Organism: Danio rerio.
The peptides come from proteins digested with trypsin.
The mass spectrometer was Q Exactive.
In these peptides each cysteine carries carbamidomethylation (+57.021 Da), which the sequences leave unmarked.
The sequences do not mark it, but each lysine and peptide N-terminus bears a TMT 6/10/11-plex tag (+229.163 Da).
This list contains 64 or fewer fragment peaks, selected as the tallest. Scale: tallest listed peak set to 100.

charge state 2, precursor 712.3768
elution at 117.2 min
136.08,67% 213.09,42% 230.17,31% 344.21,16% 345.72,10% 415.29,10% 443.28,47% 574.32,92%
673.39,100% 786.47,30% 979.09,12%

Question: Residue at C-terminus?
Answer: Leucine or isoleucine (L/I)

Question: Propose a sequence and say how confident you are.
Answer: NVMVIPDMYL
Conf.: very high, 99%

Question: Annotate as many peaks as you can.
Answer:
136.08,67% [imm(Y)] 213.09,42% [internal-PD] 230.17,31% [tag ion] 344.21,16% [b1] 345.72,10% [?] 415.29,10% [a2] 443.28,47% [b2] 574.32,92% [b3]
673.39,100% [b4] 786.47,30% [b5] 979.09,12% [?]